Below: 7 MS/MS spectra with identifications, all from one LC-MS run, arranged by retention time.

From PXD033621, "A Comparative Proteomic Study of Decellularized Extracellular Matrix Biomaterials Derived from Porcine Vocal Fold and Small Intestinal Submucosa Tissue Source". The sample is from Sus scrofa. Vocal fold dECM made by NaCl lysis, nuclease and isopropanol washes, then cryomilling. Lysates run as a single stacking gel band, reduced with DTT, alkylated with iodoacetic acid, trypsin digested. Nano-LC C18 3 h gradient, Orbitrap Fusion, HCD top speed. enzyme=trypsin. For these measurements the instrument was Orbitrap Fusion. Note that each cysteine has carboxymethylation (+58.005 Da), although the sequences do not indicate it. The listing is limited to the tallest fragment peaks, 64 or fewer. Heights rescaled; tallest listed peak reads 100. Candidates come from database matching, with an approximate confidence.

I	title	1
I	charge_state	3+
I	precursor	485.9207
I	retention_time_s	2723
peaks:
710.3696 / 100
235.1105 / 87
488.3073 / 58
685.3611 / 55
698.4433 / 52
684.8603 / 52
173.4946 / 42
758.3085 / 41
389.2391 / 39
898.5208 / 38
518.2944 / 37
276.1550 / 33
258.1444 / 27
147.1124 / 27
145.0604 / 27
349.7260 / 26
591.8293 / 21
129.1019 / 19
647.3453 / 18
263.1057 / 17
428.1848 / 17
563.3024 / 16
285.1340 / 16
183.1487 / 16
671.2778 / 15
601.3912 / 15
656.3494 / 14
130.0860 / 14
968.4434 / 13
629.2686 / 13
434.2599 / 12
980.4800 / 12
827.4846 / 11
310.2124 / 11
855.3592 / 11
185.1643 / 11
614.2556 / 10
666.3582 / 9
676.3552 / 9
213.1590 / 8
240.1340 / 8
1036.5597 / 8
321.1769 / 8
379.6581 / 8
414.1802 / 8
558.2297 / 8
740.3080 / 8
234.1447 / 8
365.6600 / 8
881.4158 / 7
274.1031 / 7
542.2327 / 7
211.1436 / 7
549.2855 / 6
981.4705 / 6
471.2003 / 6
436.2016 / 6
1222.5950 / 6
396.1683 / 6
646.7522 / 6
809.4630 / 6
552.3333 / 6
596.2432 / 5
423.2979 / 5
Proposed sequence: SGEFHAEPIVIEK, probability 0.99
Mass error: -0.2 ppm
Bonds covered: 12 of 12
Ions assigned: y4 (488.3073); y12++ isotope (685.3611); y6 (698.4433); y12++ (684.8603); b7 (758.3085); y3 (389.2391); y8 (898.5208); y9++ (518.2944); y2 (276.1550); y2-H2O (258.1444); y1 (147.1124); b2 (145.0604); y6++ (349.7260); y10++ (591.8293); y1-H2O (129.1019); y11-H2O++ (647.3453); b8++ (428.1848); internal FH (285.1340); internal PI-CO (183.1487); y5 (601.3912); y11++ (656.3494); y1-NH3 (130.0860); b9 (968.4434); b6 (629.2686); y7 (827.4846); internal PIV (310.2124); b8 (855.3592); internal IV-CO (185.1643); internal IV (213.1590); b7++ (379.6581); b5 (558.2297); b3 (274.1031); internal PI (211.1436); internal GEFH (471.2003); internal PIVI (423.2979)

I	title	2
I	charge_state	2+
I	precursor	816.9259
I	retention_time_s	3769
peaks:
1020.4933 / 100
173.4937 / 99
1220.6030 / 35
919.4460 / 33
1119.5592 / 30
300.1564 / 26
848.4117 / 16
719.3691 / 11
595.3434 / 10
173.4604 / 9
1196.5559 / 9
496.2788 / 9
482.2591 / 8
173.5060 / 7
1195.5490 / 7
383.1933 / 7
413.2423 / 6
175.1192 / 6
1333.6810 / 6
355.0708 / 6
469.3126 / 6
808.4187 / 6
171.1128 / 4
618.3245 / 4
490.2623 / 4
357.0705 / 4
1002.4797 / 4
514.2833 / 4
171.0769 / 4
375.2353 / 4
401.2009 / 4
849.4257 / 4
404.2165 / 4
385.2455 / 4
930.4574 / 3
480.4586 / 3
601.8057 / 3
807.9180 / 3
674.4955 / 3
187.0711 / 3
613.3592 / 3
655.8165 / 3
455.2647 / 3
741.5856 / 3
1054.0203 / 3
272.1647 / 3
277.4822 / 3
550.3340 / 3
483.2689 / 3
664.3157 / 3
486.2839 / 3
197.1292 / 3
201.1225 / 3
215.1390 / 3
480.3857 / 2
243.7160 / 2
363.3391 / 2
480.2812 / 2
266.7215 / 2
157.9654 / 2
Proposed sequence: LGELTVTAETQDSLR, probability 0.99
Mass error: +0.4 ppm
Bonds covered: 12 of 14
Ions assigned: y9 (1020.4933); y11 (1220.6030); y8 (919.4460); y10 (1119.5592); b3 (300.1564); y7 (848.4117); y6 (719.3691); b6-H2O (595.3434); b5-H2O (496.2788); b4 (413.2423); y1 (175.1192); y12 (1333.6810); parent-NH3++ (808.4187); b2 (171.1128); y5 (618.3245); y4 (490.2623); y9-H2O (1002.4797); b5 (514.2833); y3 (375.2353); internal GELT (401.2009); a4 (385.2455); y11-H2O++ (601.8057); parent-H2O++ (807.9180); internal GE (187.0711); b6 (613.3592); a3 (272.1647); internal LT-H2O (197.1292); internal TV (201.1225); internal LT (215.1390)

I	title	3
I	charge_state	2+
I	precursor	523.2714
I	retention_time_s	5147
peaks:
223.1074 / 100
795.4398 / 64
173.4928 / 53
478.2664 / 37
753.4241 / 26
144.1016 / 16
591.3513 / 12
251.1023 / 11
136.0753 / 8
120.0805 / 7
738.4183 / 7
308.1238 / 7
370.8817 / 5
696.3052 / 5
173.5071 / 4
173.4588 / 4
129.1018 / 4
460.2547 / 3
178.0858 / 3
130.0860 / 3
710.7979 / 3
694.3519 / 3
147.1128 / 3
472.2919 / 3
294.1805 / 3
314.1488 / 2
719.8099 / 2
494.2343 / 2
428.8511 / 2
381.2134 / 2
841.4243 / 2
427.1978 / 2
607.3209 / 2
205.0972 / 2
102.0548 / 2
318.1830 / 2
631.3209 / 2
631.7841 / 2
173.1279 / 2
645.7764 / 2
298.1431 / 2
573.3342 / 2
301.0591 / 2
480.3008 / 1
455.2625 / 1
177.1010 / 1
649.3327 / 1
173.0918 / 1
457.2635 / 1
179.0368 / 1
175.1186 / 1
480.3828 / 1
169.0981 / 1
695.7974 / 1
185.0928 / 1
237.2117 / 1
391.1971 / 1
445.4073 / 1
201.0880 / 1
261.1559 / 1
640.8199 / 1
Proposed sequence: SYGFLPSFK, probability 0.99
Mass error: +0.2 ppm
Bonds covered: 7 of 8
Ions assigned: a2 (223.1074); y7 (795.4398); y4 (478.2664); y5 (591.3513); b2 (251.1023); imm(Y) (136.0753); imm(F) (120.0805); y6 (738.4183); b3 (308.1238); y1-H2O (129.1018); y4-H2O (460.2547); y1-NH3 (130.0860); y1 (147.1128); y2 (294.1805); y3 (381.2134); internal GF (205.0972); internal GFL (318.1830); y5-H2O (573.3342); internal GF-CO (177.1010); internal PS (185.0928)

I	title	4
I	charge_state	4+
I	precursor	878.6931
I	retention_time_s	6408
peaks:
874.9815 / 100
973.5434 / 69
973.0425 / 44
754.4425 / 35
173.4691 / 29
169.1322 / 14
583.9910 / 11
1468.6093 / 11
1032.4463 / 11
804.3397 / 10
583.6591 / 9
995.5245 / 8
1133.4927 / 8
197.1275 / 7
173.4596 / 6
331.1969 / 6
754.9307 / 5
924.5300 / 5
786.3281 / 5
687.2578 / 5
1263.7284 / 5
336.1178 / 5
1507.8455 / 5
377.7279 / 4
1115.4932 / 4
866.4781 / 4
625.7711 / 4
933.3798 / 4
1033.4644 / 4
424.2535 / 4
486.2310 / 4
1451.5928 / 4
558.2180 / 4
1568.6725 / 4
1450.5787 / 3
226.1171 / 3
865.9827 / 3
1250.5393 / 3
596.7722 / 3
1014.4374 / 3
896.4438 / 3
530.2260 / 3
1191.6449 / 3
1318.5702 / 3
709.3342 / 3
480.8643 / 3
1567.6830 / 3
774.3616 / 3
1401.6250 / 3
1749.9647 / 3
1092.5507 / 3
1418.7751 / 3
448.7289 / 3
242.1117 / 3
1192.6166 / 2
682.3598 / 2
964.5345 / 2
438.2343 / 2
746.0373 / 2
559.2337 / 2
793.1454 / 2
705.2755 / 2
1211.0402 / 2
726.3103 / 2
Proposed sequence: EEGPYEVEVTYDGVPVPGSPFPLEAVPPTKPSK, probability 0.90
Mass error: -0.4 ppm
Bonds covered: 13 of 32
Ions assigned: y17++ (874.9815); y19++ isotope (973.5434); y19++ (973.0425); y7 (754.4425); internal VP-CO (169.1322); y17+++ isotope (583.9910); b13 (1468.6093); b9 (1032.4463); b7 (804.3397); y17+++ (583.6591); b10 (1133.4927); internal VP (197.1275); y3 (331.1969); y18++ (924.5300); b7-H2O (786.3281); b6-H2O (687.2578); y12 (1263.7284); internal YDG (336.1178); y14 (1507.8455); y7++ (377.7279); b10-H2O (1115.4932); y17-NH3++ (866.4781); b8 (933.3798); internal PPTK (424.2535); internal PGSPF (486.2310); b13-H2O isotope (1451.5928); b5-H2O (558.2180); b13-H2O (1450.5787); y17-H2O++ (865.9827); b9-H2O (1014.4374); b14 (1567.6830); internal PGS (242.1117); y19-NH3++ (964.5345); internal PVPGS (438.2343); b6 (705.2755)

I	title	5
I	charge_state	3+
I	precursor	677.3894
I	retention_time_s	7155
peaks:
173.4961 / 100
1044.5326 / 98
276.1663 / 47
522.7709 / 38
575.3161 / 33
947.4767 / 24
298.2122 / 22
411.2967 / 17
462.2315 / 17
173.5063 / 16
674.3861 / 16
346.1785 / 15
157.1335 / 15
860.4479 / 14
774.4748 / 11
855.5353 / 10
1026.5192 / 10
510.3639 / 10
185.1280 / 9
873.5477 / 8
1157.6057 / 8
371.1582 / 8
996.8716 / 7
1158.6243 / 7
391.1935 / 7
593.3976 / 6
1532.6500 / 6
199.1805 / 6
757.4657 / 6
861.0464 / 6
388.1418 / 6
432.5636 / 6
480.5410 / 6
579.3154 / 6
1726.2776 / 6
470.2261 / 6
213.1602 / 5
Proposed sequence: ALLLVYTVLPSGEVIADTR, probability 0.99
Mass error: +0.2 ppm
Bonds covered: 14 of 18
Ions assigned: y10 (1044.5326); y2 (276.1663); y10++ (522.7709); y5 (575.3161); y9 (947.4767); b3 (298.2122); b4 (411.2967); y4 (462.2315); y6 (674.3861); a2 (157.1335); y8 (860.4479); b7 (774.4748); b8-H2O (855.5353); y10-H2O (1026.5192); b5 (510.3639); b2 (185.1280); b8 (873.5477); y11 (1157.6057); internal PSGE (371.1582); y3 (391.1935); y11++ (579.3154); internal PSGEV (470.2261); internal LV (213.1602)

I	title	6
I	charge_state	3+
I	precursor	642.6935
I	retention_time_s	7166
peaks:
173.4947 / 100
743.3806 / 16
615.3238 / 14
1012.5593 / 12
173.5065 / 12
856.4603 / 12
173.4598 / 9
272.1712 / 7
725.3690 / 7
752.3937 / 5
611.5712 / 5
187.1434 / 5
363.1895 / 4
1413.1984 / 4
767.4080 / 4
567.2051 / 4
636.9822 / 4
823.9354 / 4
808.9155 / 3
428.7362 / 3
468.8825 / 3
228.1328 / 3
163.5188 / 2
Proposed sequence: LTTDLSAVLGVLQSQQPR, probability 0.90
Mass error: +0.2 ppm
Bonds covered: 5 of 17
Ions assigned: y6 (743.3806); y5 (615.3238); y9 (1012.5593); y7 (856.4603); y2 (272.1712); y6-H2O (725.3690); a2 (187.1434); y6-H2O++ (363.1895); y7++ (428.7362)

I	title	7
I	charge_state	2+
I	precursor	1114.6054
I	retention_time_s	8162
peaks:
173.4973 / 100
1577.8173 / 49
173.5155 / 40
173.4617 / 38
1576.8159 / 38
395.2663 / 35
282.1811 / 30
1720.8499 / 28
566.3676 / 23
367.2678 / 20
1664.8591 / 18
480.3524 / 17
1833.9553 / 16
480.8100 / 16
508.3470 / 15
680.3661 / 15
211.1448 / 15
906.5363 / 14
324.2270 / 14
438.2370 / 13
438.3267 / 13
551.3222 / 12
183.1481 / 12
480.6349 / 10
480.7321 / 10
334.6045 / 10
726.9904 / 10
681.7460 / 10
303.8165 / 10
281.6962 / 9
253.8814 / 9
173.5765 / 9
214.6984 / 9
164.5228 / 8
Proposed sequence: APIILGSPEDVTELLEIYQK, probability 0.90
Mass error: -1.1 ppm
Bonds covered: 8 of 19
Ions assigned: y13 isotope (1577.8173); y13 (1576.8159); b4 (395.2663); b3 (282.1811); y15 (1720.8499); a5 (480.3524); y16 (1833.9553); b5 (508.3470); y5 (680.3661); y7 (906.5363); internal PII (324.2270); y3 (438.2370); y4 (551.3222)